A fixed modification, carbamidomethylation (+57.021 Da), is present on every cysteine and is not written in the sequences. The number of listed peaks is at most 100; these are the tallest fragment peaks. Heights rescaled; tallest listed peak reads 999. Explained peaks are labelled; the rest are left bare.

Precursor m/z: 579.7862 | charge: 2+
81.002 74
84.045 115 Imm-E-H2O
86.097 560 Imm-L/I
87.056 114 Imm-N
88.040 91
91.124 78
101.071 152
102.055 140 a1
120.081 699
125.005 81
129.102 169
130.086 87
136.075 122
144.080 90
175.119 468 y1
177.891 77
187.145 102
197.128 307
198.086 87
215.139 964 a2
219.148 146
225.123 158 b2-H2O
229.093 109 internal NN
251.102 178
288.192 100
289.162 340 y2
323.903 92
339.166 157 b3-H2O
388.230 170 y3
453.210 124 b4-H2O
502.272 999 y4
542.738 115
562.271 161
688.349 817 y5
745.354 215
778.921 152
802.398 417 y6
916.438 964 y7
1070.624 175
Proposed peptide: ELNNWNVNR
Est. probability: 0.99
Next best: none found
Elemental formula: C49H75N17O16
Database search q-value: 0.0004
From protein: Uncharacterized protein (GSPATT00006295001, A0C4S9)
Taxon: Paramecium tetraurelia
Measured neutral mass: 1157.558 Da
Order taken from the database: E1-L2

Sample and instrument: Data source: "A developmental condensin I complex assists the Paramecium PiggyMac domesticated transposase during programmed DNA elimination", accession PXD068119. Source species: Paramecium tetraurelia. The proteins were cleaved with trypsin. Acquisition was done on timsTOF Pro 2.